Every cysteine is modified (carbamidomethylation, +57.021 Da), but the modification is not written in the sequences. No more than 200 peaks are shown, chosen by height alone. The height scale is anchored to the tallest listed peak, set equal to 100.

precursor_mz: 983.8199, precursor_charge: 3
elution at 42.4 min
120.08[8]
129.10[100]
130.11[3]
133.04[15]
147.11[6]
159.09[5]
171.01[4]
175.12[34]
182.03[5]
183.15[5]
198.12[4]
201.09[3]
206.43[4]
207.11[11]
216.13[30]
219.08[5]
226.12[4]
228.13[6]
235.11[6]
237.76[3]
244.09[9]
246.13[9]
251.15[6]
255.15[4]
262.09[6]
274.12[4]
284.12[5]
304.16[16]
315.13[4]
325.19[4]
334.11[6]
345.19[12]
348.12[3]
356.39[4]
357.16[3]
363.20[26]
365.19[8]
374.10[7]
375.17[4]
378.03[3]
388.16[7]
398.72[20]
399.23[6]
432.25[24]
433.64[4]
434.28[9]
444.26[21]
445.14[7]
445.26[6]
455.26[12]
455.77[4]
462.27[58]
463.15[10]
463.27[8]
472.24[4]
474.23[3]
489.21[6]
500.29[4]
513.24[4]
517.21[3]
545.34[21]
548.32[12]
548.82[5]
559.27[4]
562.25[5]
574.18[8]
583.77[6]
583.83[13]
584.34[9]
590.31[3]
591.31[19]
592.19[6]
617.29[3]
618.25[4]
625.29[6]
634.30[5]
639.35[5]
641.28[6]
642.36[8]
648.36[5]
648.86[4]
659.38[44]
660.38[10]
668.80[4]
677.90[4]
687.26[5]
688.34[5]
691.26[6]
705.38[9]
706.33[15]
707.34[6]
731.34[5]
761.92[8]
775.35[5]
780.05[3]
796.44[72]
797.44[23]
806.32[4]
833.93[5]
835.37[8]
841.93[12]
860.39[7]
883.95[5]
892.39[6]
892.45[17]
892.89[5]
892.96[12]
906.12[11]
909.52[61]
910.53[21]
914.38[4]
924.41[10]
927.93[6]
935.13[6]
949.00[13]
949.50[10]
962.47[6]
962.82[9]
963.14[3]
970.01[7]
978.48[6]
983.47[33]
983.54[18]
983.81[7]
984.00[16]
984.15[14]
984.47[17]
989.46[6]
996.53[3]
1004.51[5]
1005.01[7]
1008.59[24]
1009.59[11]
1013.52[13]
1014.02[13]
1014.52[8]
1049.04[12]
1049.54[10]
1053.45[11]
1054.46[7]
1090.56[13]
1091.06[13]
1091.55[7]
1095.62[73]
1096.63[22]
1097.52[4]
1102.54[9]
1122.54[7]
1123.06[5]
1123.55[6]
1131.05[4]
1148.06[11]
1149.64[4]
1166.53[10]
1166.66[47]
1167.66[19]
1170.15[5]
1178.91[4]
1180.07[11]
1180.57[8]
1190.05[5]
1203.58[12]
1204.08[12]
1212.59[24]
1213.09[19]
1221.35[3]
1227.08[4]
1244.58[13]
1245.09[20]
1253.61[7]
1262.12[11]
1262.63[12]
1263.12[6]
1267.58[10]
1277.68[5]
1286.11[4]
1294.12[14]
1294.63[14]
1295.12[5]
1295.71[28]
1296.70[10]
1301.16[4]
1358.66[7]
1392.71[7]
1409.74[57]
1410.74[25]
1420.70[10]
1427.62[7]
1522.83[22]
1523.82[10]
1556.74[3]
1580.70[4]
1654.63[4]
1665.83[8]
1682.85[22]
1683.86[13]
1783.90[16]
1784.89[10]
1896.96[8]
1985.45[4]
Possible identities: {"FSKVEDM[+15.9949]AELTCLNEASVLHNLKER": "99%"}
PTMs: oxidation on M7
Formula: C125H205N35O43S2
Calculated monoisotopic mass: 2948.4372 Da
From protein: Myosin-9 (MYH9, P35579)
Residues: 80-104
Measured neutral mass: 2948.438 Da
Stretches of unproven order: F1-S2
Peak labels: 1095.62 y(9)+, 796.44 y(6)+, 909.52 y(7)+, 462.27 b(4)+, 1409.74 y(12)+, 1166.66 y(10)+, 659.38 y(5)+, 175.12 y(1)+, 216.13 int(SK), 1295.71 y(11)+, 363.20 b(3)+, 1410.74 y(12)+ 13C, 1212.59 y(21)-CH4SO++, 1008.59 y(8)+, 432.25 y(3)+, 797.44 y(6)+ 13C, 1096.63 y(9)+ 13C, 1682.85 y(14)+, 1522.83 y(13)+, 444.26 b(4)-H2O+, 910.53 y(7)+ 13C, 545.34 y(4)+, 1245.09 y(21)++ 13C, 398.72 y(6)++, 1167.66 y(10)+ 13C, 1213.09 y(21)-CH4SO++ 13C, 591.31 b(5)+, 892.45 y(15)++, 304.16 y(2)+, 1783.90 y(15)+, 133.04 immonium C(cam), 706.33 b(6)+, 1294.63 y(22)++ 13C, 984.15 prec+++ 13C, 1294.12 y(22)++, 583.83 y(10)++, 1014.02 y(17)++ 13C, 1683.86 y(14)+ 13C, 1244.58 y(21)++, 949.00 y(16)++, 1013.52 y(17)++, 455.26 y(7)++, 892.96 y(15)++ 13C, 1049.04 y(18)++, 841.93 y(14)++, 1203.58 b(11)-CH4SO+, 548.32 y(9)++, 1262.63 y(22)-CH4SO++ 13C, 345.19 b(3)-H2O+, 1180.07 y(20)++, 1262.12 y(22)-CH4SO++, 1053.45 b(9)+, 1009.59 y(8)+ 13C, 207.11 a(2)+, 924.41 b(8)+, 1267.58 b(11)+, 1049.54 y(18)++ 13C, 1296.70 y(11)+ 13C, 463.15 int(EDM[+15.9949]A), 1166.53 b(10)+, 1784.89 y(15)+ 13C, 949.50 y(16)++ 13C, 660.38 y(5)+ 13C, 705.38 y(12)++, 246.13 int(CL-CO), 1102.54 b(10)-CH4SO+, 434.28 a(4)+, 244.09 int(NE), 584.34 y(10)++ 13C, 835.37 b(7)-H2O+, 642.36 y(5)-NH3+, 1665.83 y(14)-NH3+, 120.08 immonium F, 463.27 b(4)+ 13C, 1014.52 y(17)++ 13C2, 761.92 y(13)++, 1180.57 y(20)++ 13C, 365.19 int(LHN), 1392.71 y(12)-NH3+, 388.16 int(CLN), 1054.46 b(9)+ 13C, 1005.01 y(17)-H2O++ 13C, 983.81 prec+++, 1427.62 b(12)+, 228.13 int(LN), 235.11 b(2)+, 251.15 int(LH), 989.46 b(9)-CH4SO+, 262.09 int(TC), 707.34 b(6)+ 13C, 892.39 b(15)++, 334.11 int(DM[+15.9949]A), 445.26 b(4)-H2O+ 13C, 399.23 y(6)++ 13C, 625.29 b(11)-H2O++, 1263.12 y(22)-CH4SO++ 13C2, 583.77 b(10)++, 489.21 int(TCLN), 648.36 y(11)++, 1295.12 y(22)++ 13C2, 634.30 b(11)++, 548.82 y(9)++ 13C, 1277.68 y(11)-H2O+, 1004.51 y(17)-H2O++, 219.08 int(M[+15.9949]A), 883.95 y(15)-NH3++, 639.35 y(11)-H2O++, 892.89 b(15)++ 13C, 198.12 int(SK-H2O), 315.13 int(NEA), 375.17 int(LTC), 472.24 int(KVED), 1149.64 y(10)-NH3+, 274.12 int(CL), 648.86 y(11)++ 13C, 455.77 y(7)++ 13C, 517.21 int(CLNE), 348.12 int(M[+15.9949]AE), 201.09 int(AE), 357.16 int(LTC-H2O)

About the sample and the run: The sample material stems from Homo sapiens. Sample conditions: clinical group: histologically normal; time: fetal; material: testis; extract: basic reversed-phase peptide fractionation; method: basic reversed-phase fractionation, LTQ Orbitrap Elite; fraction: 27. Proteins were proteolysed with trypsin. These are HCD spectra.